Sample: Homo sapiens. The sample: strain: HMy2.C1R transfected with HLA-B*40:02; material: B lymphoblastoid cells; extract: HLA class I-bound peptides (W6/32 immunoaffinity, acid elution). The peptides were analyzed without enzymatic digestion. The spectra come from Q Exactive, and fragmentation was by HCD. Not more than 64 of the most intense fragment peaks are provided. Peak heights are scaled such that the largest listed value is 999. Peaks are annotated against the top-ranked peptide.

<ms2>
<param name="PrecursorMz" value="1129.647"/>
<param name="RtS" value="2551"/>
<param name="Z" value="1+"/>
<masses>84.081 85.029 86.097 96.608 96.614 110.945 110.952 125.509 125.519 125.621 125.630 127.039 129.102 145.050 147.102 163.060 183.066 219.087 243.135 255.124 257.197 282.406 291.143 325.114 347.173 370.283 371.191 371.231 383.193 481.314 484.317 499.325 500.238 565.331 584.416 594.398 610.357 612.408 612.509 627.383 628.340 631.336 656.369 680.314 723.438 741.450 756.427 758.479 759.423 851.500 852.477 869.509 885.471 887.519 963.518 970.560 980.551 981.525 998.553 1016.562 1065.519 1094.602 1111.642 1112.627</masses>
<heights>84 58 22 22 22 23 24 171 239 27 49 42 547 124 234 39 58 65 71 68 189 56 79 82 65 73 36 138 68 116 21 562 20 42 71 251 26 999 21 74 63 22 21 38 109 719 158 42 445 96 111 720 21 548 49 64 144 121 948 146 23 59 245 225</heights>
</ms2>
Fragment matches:
  84.081 imm K-NH3
  86.097 imm L/I
  243.135 b2
  257.197 internal-KK
  370.283 internal-KKI
  371.191 y3-H2O
  371.231 b3
  481.314 b4-H2O
  499.325 b4
  500.238 y4-H2O
  584.416 a5
  594.398 b5-H2O
  612.408 b5
  631.336 y5
  723.438 b6-H2O
  741.450 b6
  759.423 y6
  851.500 b7-H2O
  852.477 b7-NH3
  869.509 b7
  887.519 y7
  970.560 a8
  981.525 b8-NH3
  998.553 b8
  1016.562 y8
  1111.642 precursor-H2O
  1112.627 precursor-NH3
Possible identities:
#1 LEKKIEQEL	confident
Formula: C50H88N12O17; Monoisotopic mass: 1128.6390 Da; Bond coverage: 8 of 8; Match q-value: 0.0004; From protein: Charged multivesicular body protein 4b (CHMP4B, Q9H444); Protein positions: 43-51; Taxon: Homo sapiens; Precursor neutral mass: 1128.640 Da